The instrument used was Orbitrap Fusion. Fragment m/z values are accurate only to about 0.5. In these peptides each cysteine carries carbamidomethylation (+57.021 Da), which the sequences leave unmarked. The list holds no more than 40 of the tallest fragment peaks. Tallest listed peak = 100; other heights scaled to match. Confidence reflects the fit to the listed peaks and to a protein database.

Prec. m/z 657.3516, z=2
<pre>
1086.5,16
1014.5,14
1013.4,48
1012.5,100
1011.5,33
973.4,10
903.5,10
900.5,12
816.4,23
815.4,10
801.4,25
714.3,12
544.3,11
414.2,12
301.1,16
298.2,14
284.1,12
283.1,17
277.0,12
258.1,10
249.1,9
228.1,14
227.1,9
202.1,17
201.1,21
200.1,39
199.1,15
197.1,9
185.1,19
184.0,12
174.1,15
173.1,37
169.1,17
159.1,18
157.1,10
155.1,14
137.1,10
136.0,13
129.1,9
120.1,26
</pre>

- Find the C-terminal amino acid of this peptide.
  K = lysine.

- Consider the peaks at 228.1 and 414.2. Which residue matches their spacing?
  Taking the difference yields 186.1, in agreement with tryptophan (W), residue mass 186.1.

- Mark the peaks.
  {"155.1": "y1", "159.1": "imm. W", "200.1": "a2", "228.1": "b2", "414.2": "b3", "544.3": "y5", "714.3": "y7", "801.4": "y8", "900.5": "y9", "1086.5": "y10"}

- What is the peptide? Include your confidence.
  1. NIWVSGLSSNTK(+8) (0.99)

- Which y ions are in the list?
  y1, y5, y7, y8, y9 and y10.

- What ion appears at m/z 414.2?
  The signal at m/z 414.2 corresponds to b3, namely the first 3 residues (NIW), charge 1+.